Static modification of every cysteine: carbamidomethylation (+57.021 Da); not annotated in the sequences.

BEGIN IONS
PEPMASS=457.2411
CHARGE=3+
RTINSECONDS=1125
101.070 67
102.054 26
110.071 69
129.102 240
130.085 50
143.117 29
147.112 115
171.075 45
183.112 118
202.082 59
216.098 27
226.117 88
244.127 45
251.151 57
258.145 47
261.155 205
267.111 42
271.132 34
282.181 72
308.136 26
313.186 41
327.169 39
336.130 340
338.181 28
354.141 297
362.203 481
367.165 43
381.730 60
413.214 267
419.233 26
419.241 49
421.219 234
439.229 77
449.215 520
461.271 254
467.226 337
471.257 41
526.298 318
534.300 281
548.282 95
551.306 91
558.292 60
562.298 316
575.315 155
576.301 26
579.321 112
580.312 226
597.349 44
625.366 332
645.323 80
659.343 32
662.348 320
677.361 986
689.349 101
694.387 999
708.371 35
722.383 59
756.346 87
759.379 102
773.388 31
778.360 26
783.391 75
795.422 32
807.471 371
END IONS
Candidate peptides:
* ESHILQSNVTNK: firm
Elemental formula: C57H96N18O21; Precursor error: +1.3 ppm; Share of listed intensity explained: 44%; Bonds covered: 9 of 11; Source protein: LD12946p (MSBP, Q9VXM4); Residues: 224-235; Organism: Drosophila melanogaster; Neutral mass: 1368.701 Da; Order not fixed by the main ion series: E1-H3
Peak annotations: b4-H2O (449.215), y3 (362.203), b3-H2O (336.130), b4 (467.226), y6 (662.348), b5-H2O (562.298), b3 (354.141), y4 (461.271), y1-H2O (129.102), b5 (580.312), y2 (261.155), y5 (575.315), y1 (147.112), y6-NH3 (645.323), a4 (439.229), imm H (110.071), imm Q (101.070), y5-NH3 (558.292), y1-NH3 (130.085), y2-NH3 (244.127), b6 (708.371), y7-NH3 (773.388), internal-SHI (338.181), a1 (102.054)

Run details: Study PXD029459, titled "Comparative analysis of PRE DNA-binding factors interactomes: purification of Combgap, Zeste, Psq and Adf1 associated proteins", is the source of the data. Taxon: Drosophila melanogaster. Sample conditions: strain: S2 cells; material: nuclear extract; extract: immunoprecipitation eluate. Proteins were proteolysed with trypsin. The experiment used Orbitrap Fusion Lumos as its mass spectrometer.